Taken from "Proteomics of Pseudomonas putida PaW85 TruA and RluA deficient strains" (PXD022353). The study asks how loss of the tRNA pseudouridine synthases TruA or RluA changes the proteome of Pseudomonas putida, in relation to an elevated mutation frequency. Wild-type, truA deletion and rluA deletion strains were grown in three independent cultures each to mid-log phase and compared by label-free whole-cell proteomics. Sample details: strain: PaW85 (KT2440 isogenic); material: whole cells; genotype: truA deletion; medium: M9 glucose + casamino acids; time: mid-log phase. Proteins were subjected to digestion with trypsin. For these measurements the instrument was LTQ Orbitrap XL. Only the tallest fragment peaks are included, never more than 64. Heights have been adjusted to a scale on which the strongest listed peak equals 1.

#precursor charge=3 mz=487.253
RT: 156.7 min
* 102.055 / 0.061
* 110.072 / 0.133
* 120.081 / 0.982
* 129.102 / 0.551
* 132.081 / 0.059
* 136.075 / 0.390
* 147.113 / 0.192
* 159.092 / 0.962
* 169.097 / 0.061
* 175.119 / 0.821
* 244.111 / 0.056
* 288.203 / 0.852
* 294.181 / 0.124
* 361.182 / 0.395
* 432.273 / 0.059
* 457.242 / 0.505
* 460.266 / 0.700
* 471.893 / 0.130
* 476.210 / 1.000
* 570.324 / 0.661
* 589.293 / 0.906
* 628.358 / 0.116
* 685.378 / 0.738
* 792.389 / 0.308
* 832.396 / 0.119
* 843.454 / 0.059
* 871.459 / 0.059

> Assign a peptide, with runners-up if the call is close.
RFGVPAGWLDADR (0.99)

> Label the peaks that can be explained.
120.081 [imm. F]; 159.092 [imm. W]; 169.097 [internal PA]; 175.119 [y1]; 361.182 [y3]; 432.273 [a4]; 460.266 [b4]; 476.210 [y4]; 589.293 [y5]; 628.358 [b6]; 685.378 [b7]; 832.396 [y7]; 871.459 [b8]